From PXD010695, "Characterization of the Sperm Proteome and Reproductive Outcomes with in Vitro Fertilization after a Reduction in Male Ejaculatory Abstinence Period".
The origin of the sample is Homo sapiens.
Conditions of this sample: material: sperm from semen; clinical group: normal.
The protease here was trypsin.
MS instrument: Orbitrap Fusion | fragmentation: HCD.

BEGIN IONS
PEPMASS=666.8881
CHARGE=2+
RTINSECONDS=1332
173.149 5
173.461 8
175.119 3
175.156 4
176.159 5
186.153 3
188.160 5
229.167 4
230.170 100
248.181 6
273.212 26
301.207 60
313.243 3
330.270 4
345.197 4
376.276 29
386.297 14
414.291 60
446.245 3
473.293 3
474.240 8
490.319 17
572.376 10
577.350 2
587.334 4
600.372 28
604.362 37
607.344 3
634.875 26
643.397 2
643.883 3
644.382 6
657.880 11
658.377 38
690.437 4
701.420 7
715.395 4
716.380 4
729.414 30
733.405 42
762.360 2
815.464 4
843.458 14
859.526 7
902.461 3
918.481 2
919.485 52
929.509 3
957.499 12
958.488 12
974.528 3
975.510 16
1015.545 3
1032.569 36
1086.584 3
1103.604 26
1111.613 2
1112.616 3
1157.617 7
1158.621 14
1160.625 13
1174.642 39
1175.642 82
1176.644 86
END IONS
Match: [+229.1629]-ALWENNK[+229.1629] [very high]
Modified residues: a TMT 6/10/11-plex tag on the N-terminus and a TMT 6/10/11-plex tag on K7 | Elemental formula: C55[13C]8H99N13[15N]2O16 | Calculated mass: 1331.7603 Da | Precursor mass error: +1.0 ppm | Explained intensity: 60% | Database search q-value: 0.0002 | Neutral mass: 1331.762 Da | Residues whose order the peaks leave open: none
Peaks accounted for: 230.17 cleaved tag | 273.21 a1 | 301.21 b1 | 376.28 y1 | 386.30 a2 | 414.29 b2 | 473.29 y2-NH3 | 490.32 y2 | 572.38 a3 | 587.33 y3-NH3 | 600.37 b3 | 604.36 y3 | 657.88 prec-H2O^2 | 658.38 prec-NH3^2 | 701.42 a4 | 715.40 y4-H2O | 716.38 y4-NH3 | 729.41 b4 | 733.41 y4 | 815.46 a5 | 843.46 b5 | 902.46 y5-NH3 | 919.49 y5 | 929.51 a6 | 957.50 b6 | 1015.55 y6-NH3 | 1032.57 y6